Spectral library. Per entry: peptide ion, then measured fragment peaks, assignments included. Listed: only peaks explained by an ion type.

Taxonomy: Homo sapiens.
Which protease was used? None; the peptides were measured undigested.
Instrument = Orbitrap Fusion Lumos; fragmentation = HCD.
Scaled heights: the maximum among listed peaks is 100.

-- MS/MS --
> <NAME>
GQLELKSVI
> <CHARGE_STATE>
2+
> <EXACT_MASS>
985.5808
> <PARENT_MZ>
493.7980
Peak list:
moz: 186.087; rel: 100; id: b2
moz: 132.102; rel: 60; id: y1
moz: 169.061; rel: 59; id: b2-NH3
moz: 670.416; rel: 40; id: y6-H2O
moz: 801.508; rel: 32; id: y7
moz: 738.416; rel: 26; id: b7-H2O
moz: 688.426; rel: 25; id: y6
moz: 756.431; rel: 23; id: b7
moz: 559.381; rel: 21; id: y5
moz: 446.297; rel: 20; id: y4
moz: 299.171; rel: 19; id: b3
moz: 837.475; rel: 17; id: b8-H2O
Reliability: firm, 99%

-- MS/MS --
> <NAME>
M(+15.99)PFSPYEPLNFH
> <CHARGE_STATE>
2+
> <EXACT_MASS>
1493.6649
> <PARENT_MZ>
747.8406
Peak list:
moz: 627.325; rel: 100; id: y5
moz: 1016.481; rel: 78; id: y8
moz: 156.077; rel: 67; id: y1
moz: 245.095; rel: 41; id: b2
moz: 120.081; rel: 41; id: immonium F
moz: 1103.511; rel: 37; id: y9
moz: 392.164; rel: 36; id: b3
moz: 303.145; rel: 30; id: y2
moz: 325.186; rel: 28; id: internal-PLN
moz: 328.166; rel: 24; id: b3-CH4SO
moz: 415.197; rel: 24; id: b4-CH4SO
moz: 181.097; rel: 23; id: b2-CH4SO
moz: 110.071; rel: 23; id: immonium H
moz: 479.195; rel: 23; id: b4
moz: 417.189; rel: 20; id: y3
moz: 716.343; rel: 19; id: precursor-CH4SO²⁺ iso1
moz: 461.186; rel: 19; id: b4-H2O
moz: 390.168; rel: 19; id: internal-PYE
moz: 508.747; rel: 19; id: y8²⁺
moz: 715.841; rel: 18; id: precursor-CH4SO²⁺
moz: 1250.581; rel: 18; id: y10
moz: 472.255; rel: 16; id: internal-PLNF
moz: 374.154; rel: 16; id: b3-H2O
moz: 919.431; rel: 15; id: y7
moz: 136.076; rel: 15; id: immonium Y
moz: 756.369; rel: 15; id: y6
moz: 721.319; rel: 14; id: internal-PFSPYE
moz: 804.355; rel: 13; id: b7-CH4SO
moz: 233.128; rel: 12; id: internal-PY-CO
moz: 261.123; rel: 12; id: internal-PY
moz: 738.358; rel: 12; id: y6-H2O
moz: 999.459; rel: 12; id: y8-NH3
moz: 868.355; rel: 12; id: b7
moz: 332.161; rel: 10; id: internal-PFS
moz: 245.128; rel: 10; id: internal-PF
moz: 1085.505; rel: 10; id: y9-H2O
Reliability: firm, 99%

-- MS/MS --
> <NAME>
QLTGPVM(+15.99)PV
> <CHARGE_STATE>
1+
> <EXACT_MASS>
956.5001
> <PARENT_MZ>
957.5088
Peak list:
moz: 344.164; rel: 100; id: y3-H2O
moz: 401.185; rel: 73; id: internal-GPVM(+15.99)
moz: 551.318; rel: 72; id: y6-CH4SO
moz: 362.174; rel: 71; id: y3
moz: 579.313; rel: 60; id: b6-NH3
moz: 215.139; rel: 31; id: y2
moz: 383.192; rel: 31; id: b4-NH3
moz: 893.509; rel: 31; id: precursor-CH4SO
moz: 939.496; rel: 30; id: precursor-H2O
moz: 725.365; rel: 29; id: b7-H2O
moz: 558.295; rel: 29; id: y5
moz: 615.318; rel: 27; id: y6
moz: 578.329; rel: 26; id: b6-H2O
moz: 298.176; rel: 22; id: y3-CH4SO
moz: 679.378; rel: 21; id: b7-CH4SO
moz: 382.208; rel: 21; id: b4-H2O
moz: 254.150; rel: 21; id: internal-GPV
moz: 355.198; rel: 18; id: internal-TGPV
moz: 480.245; rel: 18; id: b5-NH3
moz: 596.340; rel: 17; id: b6
moz: 743.378; rel: 17; id: b7
moz: 197.128; rel: 16; id: y2-H2O
moz: 716.368; rel: 13; id: y7
moz: 494.299; rel: 12; id: y5-CH4SO
moz: 242.150; rel: 12; id: b2
moz: 726.349; rel: 11; id: b7-NH3
moz: 214.155; rel: 11; id: a2
moz: 568.346; rel: 10; id: a6
moz: 715.380; rel: 10; id: a7
moz: 698.352; rel: 9; id: y7-H2O
moz: 256.128; rel: 8; id: internal-TGP
Reliability: firm, 99%

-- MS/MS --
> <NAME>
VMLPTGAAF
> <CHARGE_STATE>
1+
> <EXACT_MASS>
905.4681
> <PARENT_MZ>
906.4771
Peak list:
moz: 563.282; rel: 100; id: y6
moz: 327.166; rel: 65; id: internal-PTGA
moz: 398.203; rel: 61; id: internal-PTGAA
moz: 231.116; rel: 23; id: b2
moz: 256.129; rel: 21; id: internal-PTG
moz: 676.366; rel: 20; id: y7
moz: 230.113; rel: 18; id: internal-TGA
moz: 545.272; rel: 14; id: y6-H2O
moz: 238.118; rel: 14; id: internal-PTG-H2O
moz: 203.121; rel: 12; id: a2
moz: 237.123; rel: 10; id: y2
moz: 120.080; rel: 9; id: immonium F
moz: 200.103; rel: 9; id: internal-GAA
moz: 466.229; rel: 8; id: y5
moz: 670.360; rel: 7; id: b7
moz: 212.102; rel: 7; id: internal-TGA-H2O
moz: 301.150; rel: 7; id: internal-TGAA
moz: 365.181; rel: 6; id: y4
moz: 642.368; rel: 6; id: a7
Reliability: firm, 99%

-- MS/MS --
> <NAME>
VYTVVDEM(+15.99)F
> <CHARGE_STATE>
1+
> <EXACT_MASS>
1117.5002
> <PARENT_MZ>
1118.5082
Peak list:
moz: 364.186; rel: 100; id: b3
moz: 445.244; rel: 77; id: b4-H2O
moz: 263.139; rel: 70; id: b2
moz: 313.121; rel: 46; id: y2
moz: 392.112; rel: 44; id: internal-DEM(+15.99)
moz: 235.144; rel: 40; id: a2
moz: 463.254; rel: 34; id: b4
moz: 344.145; rel: 33; id: internal-VDE
moz: 435.260; rel: 21; id: a4
moz: 491.181; rel: 20; id: internal-VDEM(+15.99)
moz: 300.191; rel: 18; id: internal-TVV
moz: 374.101; rel: 17; id: internal-DEM(+15.99)-H2O
moz: 249.123; rel: 16; id: y2-CH4SO
moz: 493.192; rel: 16; id: y4-CH4SO
moz: 136.075; rel: 16; id: immonium Y
moz: 415.218; rel: 13; id: internal-TVVD
moz: 282.180; rel: 11; id: internal-TVV-H2O
moz: 424.154; rel: 11; id: y3-H2O
moz: 592.262; rel: 10; id: y5-CH4SO
moz: 443.213; rel: 10; id: internal-VVDE
moz: 314.171; rel: 9; id: internal-VVD
moz: 544.313; rel: 9; id: b5-H2O
moz: 677.351; rel: 8; id: b6
moz: 659.339; rel: 7; id: b6-H2O
moz: 656.258; rel: 7; id: y5
moz: 638.251; rel: 7; id: y5-H2O
moz: 557.189; rel: 7; id: y4
moz: 442.164; rel: 6; id: y3
moz: 1054.504; rel: 6; id: precursor-CH4SO
moz: 378.165; rel: 6; id: y3-CH4SO
Reliability: firm, 99%

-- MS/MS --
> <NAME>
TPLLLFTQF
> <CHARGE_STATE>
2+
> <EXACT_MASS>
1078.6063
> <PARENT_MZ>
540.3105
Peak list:
moz: 166.086; rel: 100; id: y1
moz: 120.081; rel: 87; id: immonium F
moz: 538.361; rel: 69; id: b5
moz: 277.118; rel: 45; id: y2-NH3
moz: 425.274; rel: 44; id: b4
moz: 768.465; rel: 43; id: b7-H2O
moz: 312.192; rel: 39; id: b3
moz: 276.135; rel: 30; id: y2-H2O
moz: 520.351; rel: 27; id: b5-H2O
moz: 437.312; rel: 25; id: internal-PLLL
moz: 685.426; rel: 24; id: b6
Reliability: firm, 99%